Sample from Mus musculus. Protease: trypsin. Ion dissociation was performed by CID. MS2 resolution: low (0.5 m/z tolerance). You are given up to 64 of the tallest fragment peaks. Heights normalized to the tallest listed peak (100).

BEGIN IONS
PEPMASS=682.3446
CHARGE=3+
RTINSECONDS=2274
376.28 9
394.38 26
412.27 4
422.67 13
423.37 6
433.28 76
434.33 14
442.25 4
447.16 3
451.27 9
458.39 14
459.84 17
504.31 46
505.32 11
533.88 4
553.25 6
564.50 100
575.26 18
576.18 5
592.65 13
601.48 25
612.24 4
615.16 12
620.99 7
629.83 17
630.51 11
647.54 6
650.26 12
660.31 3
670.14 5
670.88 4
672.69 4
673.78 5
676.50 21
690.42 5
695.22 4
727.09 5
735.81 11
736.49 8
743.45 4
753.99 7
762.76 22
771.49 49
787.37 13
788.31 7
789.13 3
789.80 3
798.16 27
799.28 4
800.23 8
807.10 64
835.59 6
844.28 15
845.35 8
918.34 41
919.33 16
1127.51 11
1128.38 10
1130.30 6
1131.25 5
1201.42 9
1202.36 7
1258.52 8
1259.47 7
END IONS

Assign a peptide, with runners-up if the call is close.
- SDEDNK[+229.1629]PDAGPDAAGK[+229.1629] (near certain, 99%)

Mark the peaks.
376.28 = y1+; 394.38 = y6++; 422.67 = y7++; 433.28 = y2+; 434.33 = y2+ iso1; 447.16 = b4+; 458.39 = y8++; 459.84 = b6++; 504.31 = y3+; 505.32 = y3+ iso1; 564.50 = y10++; 575.26 = y4+; 576.18 = y4+ iso1; 592.65 = b9-NH3++ or b9-H2O++; 601.48 = b9++; 615.16 = y14+++; 629.83 = b10++; 676.50 = p-H2O+++; 690.42 = y5+; 735.81 = b12++; 762.76 = b13-NH3++ or b13-H2O++; 771.49 = b13++; 787.37 = y6+; 788.31 = y6+ iso1; 807.10 = b14++; 844.28 = y7+; 845.35 = y7+ iso1; 918.34 = b6+; 919.33 = b6+ iso1; 1127.51 = y10+; 1128.38 = y10+ iso1; 1130.30 = b8+; 1131.25 = b8+ iso1; 1201.42 = b9+; 1202.36 = b9+ iso1; 1258.52 = b10+; 1259.47 = b10+ iso1

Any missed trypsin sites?
None present.

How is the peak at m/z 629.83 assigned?
You are looking at b10++ at m/z 629.83, which corresponds to the first 10 residues (SDEDNKPDAG), charge 2+.

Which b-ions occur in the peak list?
b4, b6, b8, b9, b10, b12, b13 and b14.

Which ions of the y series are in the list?
y1, y2, y3, y4, y5, y6, y7, y8, y10 and y14.